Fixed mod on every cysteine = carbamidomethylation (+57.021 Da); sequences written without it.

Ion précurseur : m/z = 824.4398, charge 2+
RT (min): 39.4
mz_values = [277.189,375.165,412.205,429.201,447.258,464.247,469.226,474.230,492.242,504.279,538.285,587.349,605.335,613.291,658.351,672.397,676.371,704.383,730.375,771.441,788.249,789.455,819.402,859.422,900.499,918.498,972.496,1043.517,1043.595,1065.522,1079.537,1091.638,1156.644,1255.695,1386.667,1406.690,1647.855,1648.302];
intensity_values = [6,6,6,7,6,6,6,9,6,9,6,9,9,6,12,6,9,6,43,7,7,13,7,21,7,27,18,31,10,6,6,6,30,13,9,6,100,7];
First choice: ASSFVLALEPELESR (almost certain, 99%)
Modifications: none
Precursor mass error: +8.2 ppm
Backbone bonds with an ion: 7 of 14
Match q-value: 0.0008
From protein: Dolichyl-diphosphooligosaccharide--protein glycosyltransferase subunit 1 (Rpn1, Q91YQ5)
Location: 67-81
Measured neutral mass: 1646.865 Da
Residues whose order the peaks leave open: A1-F4, P10-E11, L12-R15
Identified fragments: 504.279 [y4], 730.375 [y6], 859.422 [y7], 972.496 [y8], 1255.695 [y11], 492.242 [b5], 605.335 [b6], 676.371 [b7], 789.455 [b8], 918.498 [b9], 375.165 [b4-H2O], 474.230 [b5-H2O], 658.351 [b7-H2O], 771.441 [b8-H2O], 900.499 [b9-H2O], 1647.855 [p]

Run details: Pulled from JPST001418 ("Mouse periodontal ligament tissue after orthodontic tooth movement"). Species sampled: Mus musculus. Conditions of this sample: strain: C57BL/6J; material: periodontal ligament, distal side (tension); treatment: orthodontic tooth movement (Ni-Ti coil spring, 25 gf); time: 14 days. Enzyme: trypsin. Measurements were performed with TripleTOF 5600 as the instrument.